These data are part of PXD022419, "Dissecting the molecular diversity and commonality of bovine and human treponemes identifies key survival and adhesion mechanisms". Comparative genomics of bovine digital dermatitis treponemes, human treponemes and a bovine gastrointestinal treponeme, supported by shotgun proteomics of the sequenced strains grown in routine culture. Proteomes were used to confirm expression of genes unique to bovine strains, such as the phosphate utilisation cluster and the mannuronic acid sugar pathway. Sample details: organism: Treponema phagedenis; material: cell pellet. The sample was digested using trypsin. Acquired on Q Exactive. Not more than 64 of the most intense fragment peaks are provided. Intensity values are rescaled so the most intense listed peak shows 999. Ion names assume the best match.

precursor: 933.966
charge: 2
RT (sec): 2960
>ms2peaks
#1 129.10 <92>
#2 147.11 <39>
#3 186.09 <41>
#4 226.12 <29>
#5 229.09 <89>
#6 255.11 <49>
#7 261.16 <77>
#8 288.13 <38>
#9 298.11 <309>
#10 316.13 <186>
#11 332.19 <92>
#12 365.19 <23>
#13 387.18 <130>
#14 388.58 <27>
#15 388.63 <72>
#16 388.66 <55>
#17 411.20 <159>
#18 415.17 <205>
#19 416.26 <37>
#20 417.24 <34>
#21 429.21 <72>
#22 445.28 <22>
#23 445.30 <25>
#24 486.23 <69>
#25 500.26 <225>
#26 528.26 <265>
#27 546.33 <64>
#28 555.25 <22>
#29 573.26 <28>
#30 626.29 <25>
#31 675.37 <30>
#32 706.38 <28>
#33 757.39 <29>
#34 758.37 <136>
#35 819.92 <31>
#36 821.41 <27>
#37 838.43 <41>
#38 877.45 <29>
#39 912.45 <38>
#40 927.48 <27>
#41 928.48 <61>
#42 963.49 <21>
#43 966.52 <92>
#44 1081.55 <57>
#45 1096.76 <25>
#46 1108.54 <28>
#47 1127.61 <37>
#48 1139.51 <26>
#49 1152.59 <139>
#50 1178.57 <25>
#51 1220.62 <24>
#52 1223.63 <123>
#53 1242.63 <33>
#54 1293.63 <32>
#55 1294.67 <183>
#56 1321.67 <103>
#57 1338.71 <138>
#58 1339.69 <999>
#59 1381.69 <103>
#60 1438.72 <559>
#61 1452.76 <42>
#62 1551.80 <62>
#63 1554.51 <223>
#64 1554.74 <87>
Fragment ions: 147.11 is y1 +K, 261.16 is y2 +N, 332.19 is y3 +A, 445.28 is y4 +L, 546.33 is y5 +T, 675.37 is y6 +E, 838.43 is y7 +Y, 966.52 is y8 +K, 1081.55 is y9 +D, 1152.59 is y10 +A, 1223.63 is y11 +A, 1294.67 is y12 +A, 1381.69 is y13 +S, 1438.72 is y14 +G, 1551.80 is y15 +L, 819.92 is y16 2+ +S, 229.09 is b2 +(carb)-AN, 316.13 is b3 +S, 429.21 is b4 +L, 486.23 is b5 +G, 573.26 is b6 +S, 129.10 is y1-H2O, 821.41 is y7-NH3, 298.11 is b3-H2O, 411.20 is b4-H2O, 555.25 is b6-H2O, 626.29 is b7-H2O, 288.13 is a3, 186.09 is int. AN
Possible sequences:
* (carb)-ANSLGSAAADKYETLANK (85%)
Monoisotopic mass: 1865.9119 Da | Neutral mass: 1865.917 Da | Residues whose order the peaks leave open: A1-N2